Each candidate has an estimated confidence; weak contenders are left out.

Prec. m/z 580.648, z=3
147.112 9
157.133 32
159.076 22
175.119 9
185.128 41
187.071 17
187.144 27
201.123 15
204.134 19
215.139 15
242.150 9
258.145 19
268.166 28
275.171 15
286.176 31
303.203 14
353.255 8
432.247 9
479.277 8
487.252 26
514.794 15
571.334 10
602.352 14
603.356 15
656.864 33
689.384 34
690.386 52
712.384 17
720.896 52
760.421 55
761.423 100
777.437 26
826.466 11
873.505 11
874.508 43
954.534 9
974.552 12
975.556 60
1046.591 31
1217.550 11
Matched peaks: y_1 147.112; y_2 275.171; y_4 487.252; y_11^2 656.864; y_12^2 720.896; y_13^2 777.437; b_2 187.071; y_2-NH3 258.145; y_12-NH3^2 712.384; a_2 159.076
Candidate: DALQAVREELKPDQK
Assignment confidence: very likely
Calculated monoisotopic mass: 1738.9214 Da
Backbone bonds with an ion: 6 of 14
From protein: Signal recognition particle subunit SRP68 (Srp68, Q8BMA6)
Residues: 345-359
Protein's organism: Mus musculus
Neutral mass: 1738.922 Da
Order not fixed by the main ion series: D1-A2, A5-K11, P12-D13
Likely co-fragmented peptide: IATLASGLEVGK (2+), giving b_2 185.128; y_2 204.134; b_3 286.176; y_3 303.203; y_4 432.247; y_6 602.352; y_7 689.384; y_8 760.421; y_9 873.505; y_10 974.552

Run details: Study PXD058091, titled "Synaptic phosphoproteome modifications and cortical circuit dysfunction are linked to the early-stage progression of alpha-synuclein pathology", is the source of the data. Sample origin: Mus musculus. Sample conditions: strain: C57; material: sensorimotor cortex homogenate; treatment: alpha-synuclein preformed fibrils; time: 3 months post-injection; extract: phosphopeptide enrichment (PolyMAC). Protease used: trypsin. Fragmentation was carried out by HCD, with Orbitrap Fusion Lumos as the instrument.